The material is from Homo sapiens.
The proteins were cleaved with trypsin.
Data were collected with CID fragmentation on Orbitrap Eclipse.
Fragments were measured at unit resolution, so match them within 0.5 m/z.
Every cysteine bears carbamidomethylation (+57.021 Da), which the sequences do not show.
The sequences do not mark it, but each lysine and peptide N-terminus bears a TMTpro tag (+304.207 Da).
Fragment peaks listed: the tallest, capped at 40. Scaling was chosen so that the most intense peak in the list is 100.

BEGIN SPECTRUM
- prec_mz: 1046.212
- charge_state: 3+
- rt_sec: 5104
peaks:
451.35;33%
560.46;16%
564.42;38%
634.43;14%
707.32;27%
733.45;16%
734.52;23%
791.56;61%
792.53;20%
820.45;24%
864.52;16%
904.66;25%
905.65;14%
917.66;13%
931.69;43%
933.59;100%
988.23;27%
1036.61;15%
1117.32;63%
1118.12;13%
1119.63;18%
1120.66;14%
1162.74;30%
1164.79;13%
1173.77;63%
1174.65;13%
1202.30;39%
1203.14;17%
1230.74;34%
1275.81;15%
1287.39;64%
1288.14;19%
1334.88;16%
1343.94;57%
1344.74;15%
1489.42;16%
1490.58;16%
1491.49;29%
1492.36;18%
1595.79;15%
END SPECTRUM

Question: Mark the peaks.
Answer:
- y1, 451.35
- y2, 564.42
- b3, 634.43
- b4, 733.45
- y4, 734.52
- y5, 791.56
- y5 M+1, 792.53
- y12-NH3++ or y12-H2O++, 820.45
- b5, 864.52
- y6, 904.66
- y6 M+1, 905.65
- b14++, 931.69
- y14-H2O++, 933.59
- b15++, 988.23
- b7, 1036.61
- b17++, 1117.32
- y8, 1162.74
- b18-H2O++, 1164.79
- b18++, 1173.77
- b19++, 1202.30
- b20++, 1230.74
- y9, 1275.81
- b21++, 1287.39
- b22-H2O++, 1334.88
- b22++, 1343.94
- b12, 1595.79

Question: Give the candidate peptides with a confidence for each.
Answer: SIEVMGDGCLNDEHLEELGGILK
Probability: 99%

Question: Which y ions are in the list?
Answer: y1, y2, y4, y5, y6, y8 and y9.

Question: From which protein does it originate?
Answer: Ran-binding protein 6 (RANBP6, O60518), residues 784 to 806.

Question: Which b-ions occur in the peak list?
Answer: b3, b4, b5, b7, b12, b14, b15, b17, b18, b19, b20, b21 and b22.

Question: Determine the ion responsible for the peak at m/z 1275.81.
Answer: What appears at m/z 1275.81 is y9, namely the last 9 residues (LEELGGILK), charge 1+.